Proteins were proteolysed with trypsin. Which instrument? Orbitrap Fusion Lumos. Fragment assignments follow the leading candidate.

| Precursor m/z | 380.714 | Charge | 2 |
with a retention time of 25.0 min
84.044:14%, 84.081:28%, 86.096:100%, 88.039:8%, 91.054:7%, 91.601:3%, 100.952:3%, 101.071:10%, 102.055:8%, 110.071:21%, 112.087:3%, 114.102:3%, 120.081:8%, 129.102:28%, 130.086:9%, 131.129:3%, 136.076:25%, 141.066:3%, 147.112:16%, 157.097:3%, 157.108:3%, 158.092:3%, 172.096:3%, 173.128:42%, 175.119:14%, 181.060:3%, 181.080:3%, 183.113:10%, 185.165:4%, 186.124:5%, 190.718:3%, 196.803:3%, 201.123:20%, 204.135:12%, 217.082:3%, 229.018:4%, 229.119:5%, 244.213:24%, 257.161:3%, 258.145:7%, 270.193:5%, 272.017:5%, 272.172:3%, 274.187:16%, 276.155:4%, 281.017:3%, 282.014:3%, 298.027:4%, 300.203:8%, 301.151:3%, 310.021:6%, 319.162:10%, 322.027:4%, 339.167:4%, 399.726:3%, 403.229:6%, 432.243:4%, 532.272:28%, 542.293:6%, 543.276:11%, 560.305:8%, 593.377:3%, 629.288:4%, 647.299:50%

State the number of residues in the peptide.
7 residues long.

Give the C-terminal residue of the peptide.
Lysine, i.e. K.

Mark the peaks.
147.11 [y1+ +K], 204.14 [y2+ +G], 319.16 [y3+ +D], 432.24 [y4+ +I], 560.31 [y5+ +Q], 201.12 [b2+ +TV], 129.10 [y1-H2O+], 130.09 [y1-NH3+], 186.12 [y2-H2O+], 301.15 [y3-H2O+], 542.29 [y5-H2O+], 543.28 [y5-NH3+], 183.11 [b2-H2O+], 173.13 [a2+], 84.04 [imm(Q-NH3)], 84.08 [imm(K-NH3)], 86.10 [imm(L/I)], 88.04 [imm(D)], 101.07 [imm(Q)]

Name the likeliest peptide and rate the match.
{"TVQIDGK": "almost certain"}